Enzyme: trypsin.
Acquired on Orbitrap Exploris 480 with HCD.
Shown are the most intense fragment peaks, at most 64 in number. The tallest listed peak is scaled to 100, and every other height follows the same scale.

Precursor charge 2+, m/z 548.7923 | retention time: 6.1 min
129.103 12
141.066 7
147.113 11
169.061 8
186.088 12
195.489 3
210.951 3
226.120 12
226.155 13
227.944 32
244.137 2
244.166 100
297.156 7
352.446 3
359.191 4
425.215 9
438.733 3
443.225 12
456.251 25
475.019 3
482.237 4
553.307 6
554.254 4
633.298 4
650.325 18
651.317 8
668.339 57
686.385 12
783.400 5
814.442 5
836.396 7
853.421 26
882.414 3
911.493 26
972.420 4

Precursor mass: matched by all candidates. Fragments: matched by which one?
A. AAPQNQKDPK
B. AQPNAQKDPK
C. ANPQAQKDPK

(C)
The b and y ion matches total 5 for A, 7 for B and 10 for C.

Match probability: 0.99
Fragment matches: 244.17 y2 | 668.34 int(PQAQKD) | 853.42 b8 | 911.49 y8 | 456.25 y8++ | 226.16 y2-H2O | 226.12 int(PQ) | 129.10 y1-H2O | 443.23 int(AQKD) | 186.09 b2 | 686.39 y6 | 147.11 y1 | 425.22 int(PQAQ) | 169.06 b2-NH3 | 836.40 b8-NH3 | 297.16 int(PQA) | 553.31 int(PQAQK) | 814.44 y7 | 482.24 b5 | 359.19 y3